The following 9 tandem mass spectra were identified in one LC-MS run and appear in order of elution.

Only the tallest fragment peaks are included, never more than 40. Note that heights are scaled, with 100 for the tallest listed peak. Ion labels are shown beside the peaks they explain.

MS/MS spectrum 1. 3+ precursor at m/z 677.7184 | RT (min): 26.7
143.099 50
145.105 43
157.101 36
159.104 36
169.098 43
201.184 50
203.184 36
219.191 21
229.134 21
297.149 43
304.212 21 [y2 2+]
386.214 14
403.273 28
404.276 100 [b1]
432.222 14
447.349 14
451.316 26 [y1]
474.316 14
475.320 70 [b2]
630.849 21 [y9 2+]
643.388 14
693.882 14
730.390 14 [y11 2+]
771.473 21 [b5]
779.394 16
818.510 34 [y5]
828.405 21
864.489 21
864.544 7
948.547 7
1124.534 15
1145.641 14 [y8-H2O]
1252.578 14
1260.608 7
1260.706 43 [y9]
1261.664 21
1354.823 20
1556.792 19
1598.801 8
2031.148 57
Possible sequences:
1. (itraq8)-VAPAQPSEEGPGRK(itraq8) (prob. 0.99)
Chemical formula: C74[13C]14H147N25[15N]2O27
Protein's organism: Homo sapiens
Order not fixed by the main ion series: A4-Q5, P6-E9, G10-G12

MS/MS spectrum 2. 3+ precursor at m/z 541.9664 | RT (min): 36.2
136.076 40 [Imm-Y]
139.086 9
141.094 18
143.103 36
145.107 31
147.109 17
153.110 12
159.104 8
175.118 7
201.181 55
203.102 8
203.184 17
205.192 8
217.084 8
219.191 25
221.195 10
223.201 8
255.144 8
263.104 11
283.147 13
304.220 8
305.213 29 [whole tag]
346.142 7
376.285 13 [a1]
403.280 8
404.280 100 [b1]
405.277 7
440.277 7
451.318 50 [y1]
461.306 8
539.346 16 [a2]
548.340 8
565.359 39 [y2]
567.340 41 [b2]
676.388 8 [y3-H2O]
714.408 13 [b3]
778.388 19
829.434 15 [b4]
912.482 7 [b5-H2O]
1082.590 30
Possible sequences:
1. (itraq8)-VYFDTENK(itraq8) (prob. 0.99)
Chemical formula: C60[13C]14H114N16[15N]2O22
Protein's organism: Homo sapiens
Order not fixed by the main ion series: T5-E6

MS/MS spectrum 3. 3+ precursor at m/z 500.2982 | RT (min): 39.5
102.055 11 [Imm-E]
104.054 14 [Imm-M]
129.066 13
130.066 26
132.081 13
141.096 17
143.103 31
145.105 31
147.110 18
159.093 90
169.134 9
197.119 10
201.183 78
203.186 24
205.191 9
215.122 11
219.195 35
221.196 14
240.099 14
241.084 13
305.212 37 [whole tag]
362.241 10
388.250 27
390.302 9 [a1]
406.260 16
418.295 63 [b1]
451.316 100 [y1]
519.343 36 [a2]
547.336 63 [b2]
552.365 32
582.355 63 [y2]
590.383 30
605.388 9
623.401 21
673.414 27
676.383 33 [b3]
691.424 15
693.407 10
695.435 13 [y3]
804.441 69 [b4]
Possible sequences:
1. (itraq8)-LEEQLMK(itraq8) (prob. 0.99)
Chemical formula: C52[13C]14H115N15[15N]2O19S
Protein's organism: Homo sapiens
Order not fixed by the main ion series: none

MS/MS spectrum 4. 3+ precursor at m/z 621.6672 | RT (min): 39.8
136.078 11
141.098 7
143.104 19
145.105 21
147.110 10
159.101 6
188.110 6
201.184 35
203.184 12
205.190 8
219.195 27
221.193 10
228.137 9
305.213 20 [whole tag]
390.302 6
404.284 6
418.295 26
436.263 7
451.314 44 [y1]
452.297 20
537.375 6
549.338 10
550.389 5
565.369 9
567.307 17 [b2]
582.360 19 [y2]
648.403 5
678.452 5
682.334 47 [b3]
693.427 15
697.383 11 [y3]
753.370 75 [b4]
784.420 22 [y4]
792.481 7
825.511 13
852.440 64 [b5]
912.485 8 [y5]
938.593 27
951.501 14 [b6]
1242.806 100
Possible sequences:
1. (itraq8)-FDDAVVQSDMK(itraq8) (prob. 0.99)
Chemical formula: C67[13C]14H131N19[15N]2O26S
Protein's organism: Homo sapiens
Order not fixed by the main ion series: F1-D2

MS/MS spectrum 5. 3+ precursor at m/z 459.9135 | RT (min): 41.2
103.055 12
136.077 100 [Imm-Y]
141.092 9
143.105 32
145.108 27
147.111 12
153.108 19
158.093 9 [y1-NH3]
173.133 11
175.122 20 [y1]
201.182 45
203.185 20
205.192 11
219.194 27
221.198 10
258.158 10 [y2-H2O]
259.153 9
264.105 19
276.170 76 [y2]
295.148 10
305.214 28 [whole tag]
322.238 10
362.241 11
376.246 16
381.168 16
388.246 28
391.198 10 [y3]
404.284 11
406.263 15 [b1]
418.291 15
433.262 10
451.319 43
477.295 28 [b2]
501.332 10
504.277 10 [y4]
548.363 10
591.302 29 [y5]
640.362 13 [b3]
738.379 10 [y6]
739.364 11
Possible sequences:
1. (itraq8)-TAYFSLDTR (prob. 0.99)
Chemical formula: C55[13C]7H96N15[15N]O19
Protein's organism: Homo sapiens
Order not fixed by the main ion series: none

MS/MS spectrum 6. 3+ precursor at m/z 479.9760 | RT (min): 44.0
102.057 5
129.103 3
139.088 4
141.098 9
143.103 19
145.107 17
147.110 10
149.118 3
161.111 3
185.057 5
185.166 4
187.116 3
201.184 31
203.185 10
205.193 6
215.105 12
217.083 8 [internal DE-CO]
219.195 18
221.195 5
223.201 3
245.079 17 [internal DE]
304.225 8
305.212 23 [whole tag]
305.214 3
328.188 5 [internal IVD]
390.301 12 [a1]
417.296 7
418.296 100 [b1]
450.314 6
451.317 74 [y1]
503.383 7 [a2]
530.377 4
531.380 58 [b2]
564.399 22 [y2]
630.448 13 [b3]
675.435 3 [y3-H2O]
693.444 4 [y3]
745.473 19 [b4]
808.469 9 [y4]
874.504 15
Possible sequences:
1. (itraq8)-IIVDELK(itraq8) (prob. 0.99)
Chemical formula: C52[13C]14H116N14[15N]2O18
Protein's organism: Homo sapiens
Order not fixed by the main ion series: none

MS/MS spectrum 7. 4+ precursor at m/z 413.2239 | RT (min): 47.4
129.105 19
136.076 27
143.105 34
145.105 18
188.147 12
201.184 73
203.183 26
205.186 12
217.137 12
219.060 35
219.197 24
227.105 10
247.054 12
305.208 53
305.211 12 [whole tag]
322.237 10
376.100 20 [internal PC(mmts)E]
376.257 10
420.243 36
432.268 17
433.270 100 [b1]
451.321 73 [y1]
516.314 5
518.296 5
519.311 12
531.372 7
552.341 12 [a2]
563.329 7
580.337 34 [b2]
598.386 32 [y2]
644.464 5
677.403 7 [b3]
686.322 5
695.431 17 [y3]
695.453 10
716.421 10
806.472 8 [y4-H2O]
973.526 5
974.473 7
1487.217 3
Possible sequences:
1. (itraq8)-QFPC(mmts)EPFK(itraq8) (prob. 0.99)
Chemical formula: C62[13C]14H116N16[15N]2O18S2
Protein's organism: Homo sapiens
Order not fixed by the main ion series: C4-E5

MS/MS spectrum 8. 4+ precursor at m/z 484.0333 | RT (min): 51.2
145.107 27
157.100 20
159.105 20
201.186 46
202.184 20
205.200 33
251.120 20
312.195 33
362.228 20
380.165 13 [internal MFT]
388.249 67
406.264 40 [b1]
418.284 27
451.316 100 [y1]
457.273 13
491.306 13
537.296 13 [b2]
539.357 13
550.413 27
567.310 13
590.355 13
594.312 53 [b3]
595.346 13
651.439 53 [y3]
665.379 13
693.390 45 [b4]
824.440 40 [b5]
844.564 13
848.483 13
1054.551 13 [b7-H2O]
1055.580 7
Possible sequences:
1. (itraq8)-TMGVMFTPLTVK(itraq8) (prob. 0.99)
Chemical formula: C74[13C]14H149N19[15N]2O22S2
Protein's organism: Homo sapiens
Order not fixed by the main ion series: F6-L9, T10-V11

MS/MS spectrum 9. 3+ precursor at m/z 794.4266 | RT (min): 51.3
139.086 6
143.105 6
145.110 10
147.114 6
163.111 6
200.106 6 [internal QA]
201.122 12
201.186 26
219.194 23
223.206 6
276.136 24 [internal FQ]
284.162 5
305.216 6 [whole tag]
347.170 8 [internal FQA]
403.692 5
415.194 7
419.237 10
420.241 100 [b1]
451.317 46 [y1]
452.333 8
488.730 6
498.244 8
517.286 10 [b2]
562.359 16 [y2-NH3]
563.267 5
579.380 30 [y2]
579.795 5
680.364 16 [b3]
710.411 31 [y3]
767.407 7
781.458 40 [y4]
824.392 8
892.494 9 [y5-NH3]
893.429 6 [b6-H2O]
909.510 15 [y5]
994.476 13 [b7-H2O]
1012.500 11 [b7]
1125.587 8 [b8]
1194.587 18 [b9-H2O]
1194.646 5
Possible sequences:
1. (itraq8)-DPYSGSTISLFQAMQK(itraq8) (prob. 0.99)
Chemical formula: C92[13C]14H169N25[15N]2O32S
Protein's organism: Homo sapiens
Order not fixed by the main ion series: S4-T7, S9-F11

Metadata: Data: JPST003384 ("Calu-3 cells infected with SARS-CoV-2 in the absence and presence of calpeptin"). Sample: Homo sapiens. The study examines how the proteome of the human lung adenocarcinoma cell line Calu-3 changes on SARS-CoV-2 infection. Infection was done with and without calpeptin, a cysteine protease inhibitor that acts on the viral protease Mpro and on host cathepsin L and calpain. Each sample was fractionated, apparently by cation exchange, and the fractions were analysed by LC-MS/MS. The protease here was trypsin. Acquisition instrument: TripleTOF 5600.